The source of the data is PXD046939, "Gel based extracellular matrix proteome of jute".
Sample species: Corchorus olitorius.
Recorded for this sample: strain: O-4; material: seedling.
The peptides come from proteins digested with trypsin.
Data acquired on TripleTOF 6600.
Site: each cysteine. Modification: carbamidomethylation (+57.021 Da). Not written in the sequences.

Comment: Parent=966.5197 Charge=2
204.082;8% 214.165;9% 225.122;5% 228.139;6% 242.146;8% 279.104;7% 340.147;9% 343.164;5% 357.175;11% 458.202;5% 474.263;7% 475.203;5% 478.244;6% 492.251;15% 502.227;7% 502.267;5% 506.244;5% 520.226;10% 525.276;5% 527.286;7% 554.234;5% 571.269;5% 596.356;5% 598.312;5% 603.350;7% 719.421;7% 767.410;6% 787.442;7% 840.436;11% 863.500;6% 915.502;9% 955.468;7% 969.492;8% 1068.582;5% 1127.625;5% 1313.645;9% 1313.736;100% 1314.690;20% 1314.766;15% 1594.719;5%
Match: QLDYVPSTIQALEEVVK - high
PTMs: none; Theoretical neutral mass: 1931.0252 Da; Precursor mass error: -0.2 ppm; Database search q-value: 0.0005; From protein: (S)-2-hydroxy-acid oxidase (COLO4_17406, A0A1R3JCX1); Protein positions: 258-274; Taxon: Corchorus olitorius; Residues whose order the peaks leave open: Q1-L2, P6-I9, A11-L12, E13-K17
Marked peaks:
- 603.350: y5
- 787.442: y7
- 915.502: y8
- 1313.736: y12
- 242.146: b2
- 357.175: b3
- 520.226: b4
- 225.122: b2-NH3
- 340.147: b3-NH3
- 502.227: b4-H2O
- 598.312: internal PSTIQA